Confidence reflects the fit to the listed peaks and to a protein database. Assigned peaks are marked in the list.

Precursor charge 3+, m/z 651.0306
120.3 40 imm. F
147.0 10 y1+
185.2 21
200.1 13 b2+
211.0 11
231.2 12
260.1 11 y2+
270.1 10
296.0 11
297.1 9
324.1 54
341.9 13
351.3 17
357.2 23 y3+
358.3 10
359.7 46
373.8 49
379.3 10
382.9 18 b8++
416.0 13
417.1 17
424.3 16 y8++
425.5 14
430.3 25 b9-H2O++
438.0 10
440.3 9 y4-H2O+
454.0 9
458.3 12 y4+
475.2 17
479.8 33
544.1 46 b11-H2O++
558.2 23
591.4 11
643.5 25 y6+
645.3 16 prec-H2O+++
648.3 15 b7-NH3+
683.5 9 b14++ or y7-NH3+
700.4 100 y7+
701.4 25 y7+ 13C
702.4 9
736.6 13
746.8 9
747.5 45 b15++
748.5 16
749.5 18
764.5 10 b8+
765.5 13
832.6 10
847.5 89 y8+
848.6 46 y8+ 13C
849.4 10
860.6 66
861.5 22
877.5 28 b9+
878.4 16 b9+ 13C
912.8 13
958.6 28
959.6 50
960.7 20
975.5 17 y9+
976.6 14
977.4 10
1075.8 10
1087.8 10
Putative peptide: QAGTLHGVIVQFGGQTPLK
Estimated probability: 99%
Could also be: none
Chemical formula: C88H143N25O25; Share of listed intensity explained: 47%; Backbone bonds with an ion: 11 of 18; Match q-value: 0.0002; Measured neutral mass: 1950.070 Da; Order not shown by the fragments: Q1-A2, G3-V8, G14-Q15

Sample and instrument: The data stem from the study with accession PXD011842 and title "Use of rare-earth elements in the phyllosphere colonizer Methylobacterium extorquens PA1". Organism of origin: Methylorubrum extorquens PA1. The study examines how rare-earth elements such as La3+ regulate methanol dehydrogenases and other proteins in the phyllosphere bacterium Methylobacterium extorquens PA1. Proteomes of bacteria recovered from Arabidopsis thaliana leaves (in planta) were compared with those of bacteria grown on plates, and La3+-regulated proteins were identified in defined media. The sample: strain: PA1; material: bacterial cells. Peptides were produced with trypsin as the protease. The measurements used Orbitrap Fusion as the mass spectrometer and HCD for fragmentation. The fragment scans are low resolution (about ±0.5 m/z).